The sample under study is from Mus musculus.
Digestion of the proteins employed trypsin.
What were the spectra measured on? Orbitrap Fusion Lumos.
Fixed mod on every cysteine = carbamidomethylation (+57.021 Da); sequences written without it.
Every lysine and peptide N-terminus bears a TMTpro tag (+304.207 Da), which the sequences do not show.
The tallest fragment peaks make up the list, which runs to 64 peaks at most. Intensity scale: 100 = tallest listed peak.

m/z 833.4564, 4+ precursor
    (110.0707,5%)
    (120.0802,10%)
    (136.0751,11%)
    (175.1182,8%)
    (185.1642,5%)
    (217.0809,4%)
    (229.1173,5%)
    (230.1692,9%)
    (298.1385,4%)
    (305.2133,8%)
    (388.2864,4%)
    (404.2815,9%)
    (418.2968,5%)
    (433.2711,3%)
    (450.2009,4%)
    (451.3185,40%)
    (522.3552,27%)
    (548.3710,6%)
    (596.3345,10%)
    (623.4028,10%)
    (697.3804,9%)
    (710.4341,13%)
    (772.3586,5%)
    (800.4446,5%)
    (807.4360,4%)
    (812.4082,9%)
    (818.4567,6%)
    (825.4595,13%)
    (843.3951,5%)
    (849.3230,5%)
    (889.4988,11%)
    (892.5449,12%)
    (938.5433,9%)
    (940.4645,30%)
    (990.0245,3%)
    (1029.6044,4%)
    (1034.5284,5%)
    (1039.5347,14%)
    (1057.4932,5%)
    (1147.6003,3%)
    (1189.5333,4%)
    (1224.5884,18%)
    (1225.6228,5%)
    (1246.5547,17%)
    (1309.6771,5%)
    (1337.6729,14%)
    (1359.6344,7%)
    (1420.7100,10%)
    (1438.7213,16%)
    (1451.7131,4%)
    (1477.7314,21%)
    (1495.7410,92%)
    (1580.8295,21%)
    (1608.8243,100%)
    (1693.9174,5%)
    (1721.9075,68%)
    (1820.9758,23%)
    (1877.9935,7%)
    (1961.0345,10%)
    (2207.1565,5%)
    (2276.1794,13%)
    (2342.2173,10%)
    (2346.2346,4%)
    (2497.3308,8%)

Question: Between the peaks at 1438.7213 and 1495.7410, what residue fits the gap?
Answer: Measured gap 57.0197 versus residue mass 57.0215: a match to glycine (G).

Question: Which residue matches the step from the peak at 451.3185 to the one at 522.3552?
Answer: Here the gap is 71.0367, a match for alanine (A) with its residue mass of 71.0371.

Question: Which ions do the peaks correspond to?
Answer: 136.0751 [Imm-Y]; 229.1173 [int. LD]; 305.2133 [intact tag]; 451.3185 [y1+]; 522.3552 [y2+]; 623.4028 [y3+]; 710.4341 [y4+]; 825.4595 [y5+]; 938.5433 [y6+]; 990.0245 [b18++]; 1147.6003 [b21++]; 1224.5884 [b10+]; 1309.6771 [a11+]; 1337.6729 [b11+]; 1420.7100 [b12-H2O+]; 1438.7213 [b12+]; 1477.7314 [b13-H2O+]; 1495.7410 [b13+]; 1580.8295 [a14+]; 1608.8243 [b14+]; 1693.9174 [a15+]; 1721.9075 [b15+]; 1820.9758 [b16+]; 1877.9935 [b17+]; 1961.0345 [b18-H2O+]; 2207.1565 [b20+]; 2276.1794 [b21-H2O+]

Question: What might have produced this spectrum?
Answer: RGYGEEGGGGLTGLLVGTLDSVLDSTAK (high, 99%)
Probably mixed in: AGYTDQVVIGMDVAASEFYR, 3+, precursor 832.75. Ions: 175.1182 [y1+]; 433.2711 [b2+]; 596.3345 [b3+]; 697.3804 [b4+]; 772.3586 [y6+]; 812.4082 [b5+]; 843.3951 [y7+]; 940.4645 [b6+]; 1039.5347 [b7+]; 1057.4932 [y9+]